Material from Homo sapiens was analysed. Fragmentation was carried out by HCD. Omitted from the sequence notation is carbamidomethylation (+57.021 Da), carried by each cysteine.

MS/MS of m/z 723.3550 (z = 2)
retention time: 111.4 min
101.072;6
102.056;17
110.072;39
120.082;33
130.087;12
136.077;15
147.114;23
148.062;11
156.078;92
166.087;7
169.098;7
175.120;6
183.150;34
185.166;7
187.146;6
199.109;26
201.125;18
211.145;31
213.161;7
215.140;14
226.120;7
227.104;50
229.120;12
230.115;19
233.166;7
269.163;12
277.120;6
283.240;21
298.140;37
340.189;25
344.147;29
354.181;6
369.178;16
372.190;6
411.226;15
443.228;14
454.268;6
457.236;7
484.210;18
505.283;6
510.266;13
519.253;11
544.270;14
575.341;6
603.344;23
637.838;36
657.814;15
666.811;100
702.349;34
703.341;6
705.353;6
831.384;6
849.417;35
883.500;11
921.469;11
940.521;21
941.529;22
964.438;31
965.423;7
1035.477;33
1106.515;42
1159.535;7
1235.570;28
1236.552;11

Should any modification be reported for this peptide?
None.

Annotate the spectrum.
156.078 (y1), 269.163 (y2), 443.228 (y4), 544.270 (y5), 702.349 (y7), 849.417 (y8), 964.438 (y9), 1035.477 (y10), 1106.515 (y11), 1235.570 (y12), 666.811 (y13²⁺), 211.145 (b2), 340.189 (b3), 411.226 (b4), 1159.535 (b12-H2O), 183.150 (a2), 199.109 (internal-PE-CO), 201.125 (internal-SL), 227.104 (internal-PE), 298.140 (internal-PEA), 369.178 (internal-PEAA), 484.210 (internal-PEAAD), 102.056 (immonium E), 110.072 (immonium H), 120.082 (immonium F)

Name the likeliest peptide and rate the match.
LPEAADFGTTSSLH (99%)

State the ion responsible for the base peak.
Assignment for m/z 666.811: y13²⁺, i.e. the last 13 residues (PEAADFGTTSSLH), charge 2+.

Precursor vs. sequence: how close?
Theoretical m/z 723.3490; mass error +8.3 ppm.

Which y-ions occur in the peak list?
y1, y2, y4, y5, y7, y8, y9, y10, y11, y12 and y13.

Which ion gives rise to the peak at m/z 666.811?
m/z 666.811 corresponds to y13²⁺, i.e. the last 13 residues (PEAADFGTTSSLH), charge 2+.